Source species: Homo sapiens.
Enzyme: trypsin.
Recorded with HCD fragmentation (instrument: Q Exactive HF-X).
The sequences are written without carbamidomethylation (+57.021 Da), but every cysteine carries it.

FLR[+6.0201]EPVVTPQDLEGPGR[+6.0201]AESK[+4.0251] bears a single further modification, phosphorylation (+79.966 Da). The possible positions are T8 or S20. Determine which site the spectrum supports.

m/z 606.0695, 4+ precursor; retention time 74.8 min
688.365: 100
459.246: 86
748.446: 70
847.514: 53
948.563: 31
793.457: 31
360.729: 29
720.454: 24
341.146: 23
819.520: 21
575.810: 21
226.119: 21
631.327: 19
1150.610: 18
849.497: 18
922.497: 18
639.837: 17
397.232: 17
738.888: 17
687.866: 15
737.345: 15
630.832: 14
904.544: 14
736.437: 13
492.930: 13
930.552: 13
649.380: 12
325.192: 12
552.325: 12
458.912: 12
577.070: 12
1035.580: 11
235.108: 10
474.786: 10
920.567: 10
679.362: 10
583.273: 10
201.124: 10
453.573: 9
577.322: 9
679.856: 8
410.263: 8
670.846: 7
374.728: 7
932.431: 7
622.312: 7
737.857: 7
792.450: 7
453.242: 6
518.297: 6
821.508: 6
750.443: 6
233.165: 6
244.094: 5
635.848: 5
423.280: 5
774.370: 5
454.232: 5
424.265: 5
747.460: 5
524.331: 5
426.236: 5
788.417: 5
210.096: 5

The modified site is S20, giving FLR[+6.0201]EPVVTPQDLEGPGR[+6.0201]AES[+79.9663]K[+4.0251]. Fits S20, not T8: b8 2+ at 474.786 and b8 at 948.563.

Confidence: 99%
Peak annotations: int. VT (201.124) | int. PQ (226.119) | a2 (233.165) | int. QD (244.094) | b5 2+ (325.192) | int. PQD (341.146) | b6 2+ (374.728) | y8-H3PO4 2+ (397.232) | b3 (423.280) | b7 2+ (424.265) | int. VTPQ (426.236) | int. PQDL (454.232) | b8 2+ (474.786) | y10-H3PO4 2+ (518.297) | a4 (524.331) | b4 (552.325) | y11-H3PO4 2+ (575.810) | int. PQDLE (583.273) | b11-H2O 2+ (635.848) | y12-H3PO4 2+ (639.837) | b5 (649.380) | y13-H3PO4 2+ (688.365) | a6 (720.454) | y7-H3PO4 (736.437) | y14-H3PO4 2+ (738.888) | b6 (748.446) | y15-H3PO4 2+ (788.417) | y8-H3PO4 (793.457) | a7 (819.520) | b7 (847.514) | a8 (920.567) | y9-H3PO4 (922.497) | b8-H2O (930.552) | b8 (948.563) | y10-H3PO4 (1035.580) | y11-H3PO4 (1150.610)